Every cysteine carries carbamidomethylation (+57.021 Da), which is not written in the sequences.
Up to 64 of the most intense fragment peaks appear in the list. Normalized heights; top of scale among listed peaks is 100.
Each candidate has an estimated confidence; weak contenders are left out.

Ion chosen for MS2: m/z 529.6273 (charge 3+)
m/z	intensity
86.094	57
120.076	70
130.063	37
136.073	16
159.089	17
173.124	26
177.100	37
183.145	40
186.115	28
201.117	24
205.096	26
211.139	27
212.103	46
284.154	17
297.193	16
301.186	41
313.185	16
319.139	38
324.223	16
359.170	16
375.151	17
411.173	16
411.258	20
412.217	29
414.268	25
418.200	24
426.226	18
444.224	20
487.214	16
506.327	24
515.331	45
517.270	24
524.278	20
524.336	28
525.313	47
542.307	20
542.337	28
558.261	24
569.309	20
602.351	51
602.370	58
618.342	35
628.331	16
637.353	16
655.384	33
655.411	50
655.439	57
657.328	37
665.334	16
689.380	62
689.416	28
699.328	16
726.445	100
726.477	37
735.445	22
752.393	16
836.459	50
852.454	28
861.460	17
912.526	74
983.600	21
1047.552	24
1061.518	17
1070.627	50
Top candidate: GFNVVSAWALQLGPK
Conf.: firm
Modified residues: none | Chemical formula: C75H115N19O19 | Calculated mass: 1585.8617 Da | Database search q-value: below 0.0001 | Taxon: Homo sapiens | Observed mass: 1585.860 Da
Explained peaks:
ion	m/z
Imm-L/I	86.094
Imm-W	159.089
a(2)	177.100
b(2)	205.096
y(3)-NH3	284.154
y(3)	301.186
NVV internal	313.185
b(3)	319.139
y(4)	414.268
b(4)	418.200
VSAW internal	444.224
b(5)	517.270
y(6)	655.411
b(7)-H2O	657.328
y(7)	726.445
y(8)	912.526

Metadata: Species sampled: Homo sapiens. The proteins had been digested by trypsin. Spectrometer: TripleTOF 5600.